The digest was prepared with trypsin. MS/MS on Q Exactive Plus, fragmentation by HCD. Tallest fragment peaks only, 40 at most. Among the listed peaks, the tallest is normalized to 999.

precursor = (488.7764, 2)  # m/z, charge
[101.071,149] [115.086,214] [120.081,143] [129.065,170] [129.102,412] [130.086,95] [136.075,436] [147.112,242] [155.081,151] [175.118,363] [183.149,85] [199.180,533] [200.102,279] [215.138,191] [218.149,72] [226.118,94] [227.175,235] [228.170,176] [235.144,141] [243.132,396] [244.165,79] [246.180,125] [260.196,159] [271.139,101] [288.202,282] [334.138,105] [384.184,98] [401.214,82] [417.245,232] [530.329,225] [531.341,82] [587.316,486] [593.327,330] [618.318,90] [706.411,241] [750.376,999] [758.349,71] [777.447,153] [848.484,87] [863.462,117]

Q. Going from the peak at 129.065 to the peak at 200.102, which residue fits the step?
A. Gap 71.037: alanine (A), residue mass 71.037.

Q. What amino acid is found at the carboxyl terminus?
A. That is lysine (K).

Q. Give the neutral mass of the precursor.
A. 975.538 Da, the result of (m/z minus 1.00728) times 2.

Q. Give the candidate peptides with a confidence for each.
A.
1) GAAALGFEIK (secure, 99%)

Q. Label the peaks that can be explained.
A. 129.102 is y1-H2O+ | 593.327 is y5+ | 200.102 is b3+ | 147.112 is y1+ | 706.411 is y6+ | 129.065 is b2+ | 260.196 is y2+ | 777.447 is y7+ | 101.071 is a2+ | 120.081 is Imm-F | 334.138 is internal-GFE | 271.139 is b4+ | 130.086 is y1-NH3+ | 848.484 is y8+

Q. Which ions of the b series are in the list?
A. b2, b3 and b4.

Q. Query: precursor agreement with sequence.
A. By calculation the m/z is 488.7767, which means an error of -0.7 ppm.